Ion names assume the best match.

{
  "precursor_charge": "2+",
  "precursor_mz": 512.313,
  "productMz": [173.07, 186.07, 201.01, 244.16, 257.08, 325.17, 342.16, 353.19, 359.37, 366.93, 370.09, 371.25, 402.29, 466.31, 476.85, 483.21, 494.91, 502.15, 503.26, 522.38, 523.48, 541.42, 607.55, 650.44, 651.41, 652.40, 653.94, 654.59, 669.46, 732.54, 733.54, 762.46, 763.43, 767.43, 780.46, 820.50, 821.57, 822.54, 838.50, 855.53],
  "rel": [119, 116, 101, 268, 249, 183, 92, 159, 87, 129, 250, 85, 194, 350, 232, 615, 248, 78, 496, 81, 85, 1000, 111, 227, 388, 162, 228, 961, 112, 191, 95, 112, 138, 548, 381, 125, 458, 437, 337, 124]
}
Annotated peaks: 244.16 (y2); 541.42 (y5); 767.43 (y7); 838.50 (y8); 476.85 (y9^2); 186.07 (b2); 257.08 (b3); 370.09 (b4); 483.21 (b5); 780.46 (b8); 820.50 (y8-H2O); 353.19 (b4-NH3); 762.46 (b8-H2O); 763.43 (b8-NH3); 342.16 (a4); 503.26 (p-H2O^2); 371.25 (b4 M+1)
Suggested sequence: ANALLPSIPK
How sure: 99%
Bonds covered: 6 of 9
Neutral mass: 1022.611 Da
Order not shown by the fragments: P6-I8, P9-K10

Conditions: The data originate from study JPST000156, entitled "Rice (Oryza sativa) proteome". Species: Oryza sativa. Cleavage enzyme: trypsin. Instrument used: LTQ Orbitrap. Low-resolution MS/MS; allow 0.5 m/z on fragment masses.